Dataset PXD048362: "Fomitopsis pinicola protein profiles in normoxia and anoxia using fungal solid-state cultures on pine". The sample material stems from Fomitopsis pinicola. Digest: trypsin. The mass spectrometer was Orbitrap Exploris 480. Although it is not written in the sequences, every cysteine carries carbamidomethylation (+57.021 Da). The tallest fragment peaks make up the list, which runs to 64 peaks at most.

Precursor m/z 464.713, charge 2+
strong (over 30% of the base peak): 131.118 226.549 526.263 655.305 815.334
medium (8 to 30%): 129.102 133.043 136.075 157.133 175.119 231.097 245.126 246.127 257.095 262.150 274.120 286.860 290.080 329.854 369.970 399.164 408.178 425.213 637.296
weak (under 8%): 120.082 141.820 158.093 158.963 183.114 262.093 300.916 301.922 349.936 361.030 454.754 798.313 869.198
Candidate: LCETYSR (0.99)
Modified residues: only the fixed ones | Matched intensity: 57% | Backbone bonds with an ion: 6 of 6 | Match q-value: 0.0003 | Measured neutral mass: 927.411 Da
Peak assignments: 133.043 -> imm C(cam), 136.075 -> imm Y, 158.093 -> y1-NH3, 175.119 -> y1, 231.097 -> int ET, 245.126 -> y2-NH3, 246.127 -> a2, 262.150 -> y2, 274.120 -> b2, 290.080 -> int CE, 399.164 -> y6-H2O^2, 425.213 -> y3, 526.263 -> y4, 637.296 -> y5-H2O, 655.305 -> y5, 798.313 -> y6-NH3, 815.334 -> y6